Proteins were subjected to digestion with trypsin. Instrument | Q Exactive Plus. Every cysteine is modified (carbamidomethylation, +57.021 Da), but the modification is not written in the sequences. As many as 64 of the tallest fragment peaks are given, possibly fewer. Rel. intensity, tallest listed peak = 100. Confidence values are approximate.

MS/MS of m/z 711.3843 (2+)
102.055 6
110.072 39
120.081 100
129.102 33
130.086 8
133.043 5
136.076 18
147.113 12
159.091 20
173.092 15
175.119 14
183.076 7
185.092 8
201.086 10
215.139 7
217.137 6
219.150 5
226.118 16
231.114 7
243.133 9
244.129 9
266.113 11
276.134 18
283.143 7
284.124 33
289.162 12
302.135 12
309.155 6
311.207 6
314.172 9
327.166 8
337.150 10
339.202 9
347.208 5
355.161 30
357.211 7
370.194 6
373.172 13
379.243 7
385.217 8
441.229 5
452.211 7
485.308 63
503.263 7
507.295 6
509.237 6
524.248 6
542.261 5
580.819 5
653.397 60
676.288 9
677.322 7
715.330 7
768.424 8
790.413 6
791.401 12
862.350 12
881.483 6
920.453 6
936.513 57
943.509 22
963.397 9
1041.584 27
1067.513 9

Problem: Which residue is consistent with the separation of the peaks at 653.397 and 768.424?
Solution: Difference 115.027, in line with aspartate (D) (residue mass 115.027).

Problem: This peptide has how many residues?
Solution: 15 residues in total.

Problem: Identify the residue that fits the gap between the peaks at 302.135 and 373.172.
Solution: The step is 71.037; alanine (A) has residue mass 71.037 and matches it.

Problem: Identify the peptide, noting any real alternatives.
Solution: EATALPADPAPGALK (0.99)

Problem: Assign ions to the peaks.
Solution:
a1	102.055
y1-H2O	129.102
y1-NH3	130.086
y1	147.113
a2	173.092
b2-H2O	183.076
b2	201.086
int(APG)	226.118
int(ATA)	244.129
b3-H2O	284.124
b3	302.135
int(PGAL)	339.202
b4-H2O	355.161
int(ATAL)	357.211
b4	373.172
int(PADPA)	452.211
y5	485.308
int(PAPGAL)	507.295
y7	653.397
y8	768.424
y10	936.513